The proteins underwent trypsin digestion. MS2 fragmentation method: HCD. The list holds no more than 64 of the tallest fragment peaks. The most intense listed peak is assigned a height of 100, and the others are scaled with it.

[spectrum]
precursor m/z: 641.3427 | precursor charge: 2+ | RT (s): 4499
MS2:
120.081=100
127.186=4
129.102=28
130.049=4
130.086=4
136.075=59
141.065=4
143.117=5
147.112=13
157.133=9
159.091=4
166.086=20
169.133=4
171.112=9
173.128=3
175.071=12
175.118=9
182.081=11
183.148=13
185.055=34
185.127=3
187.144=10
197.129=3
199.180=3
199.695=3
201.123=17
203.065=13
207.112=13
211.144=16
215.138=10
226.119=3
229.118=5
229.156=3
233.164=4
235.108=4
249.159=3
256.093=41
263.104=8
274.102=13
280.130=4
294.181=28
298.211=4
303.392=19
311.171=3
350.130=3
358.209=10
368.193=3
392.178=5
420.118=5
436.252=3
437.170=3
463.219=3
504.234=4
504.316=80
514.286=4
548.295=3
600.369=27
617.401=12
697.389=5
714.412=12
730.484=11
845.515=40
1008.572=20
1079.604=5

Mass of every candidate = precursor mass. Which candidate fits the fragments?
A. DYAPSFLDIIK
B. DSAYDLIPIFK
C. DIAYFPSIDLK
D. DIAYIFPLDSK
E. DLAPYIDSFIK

Option: B; peptide: DSAYDLIPIFK.

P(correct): 0.99
Assignments: 120.081 -> immonium F | 504.316 -> y4 | 136.075 -> immonium Y | 256.093 -> b3-H2O | 845.515 -> y7 | 185.055 -> b2-H2O | 129.102 -> y1-H2O | 294.181 -> y2 | 600.369 -> y5-NH3 | 1008.572 -> y8 | 201.123 -> internal DL-CO | 211.144 -> internal IP | 274.102 -> b3 | 203.065 -> b2 | 183.148 -> internal IP-CO | 147.112 -> y1 | 207.112 -> internal AY-CO | 175.071 -> a2 | 617.401 -> y5 | 730.484 -> y6 | 358.209 -> internal PIF | 229.118 -> internal DL | 392.178 -> internal YDL | 1079.604 -> y9 | 130.086 -> y1-NH3 | 235.108 -> internal AY | 350.130 -> internal AYD | 463.219 -> internal AYDL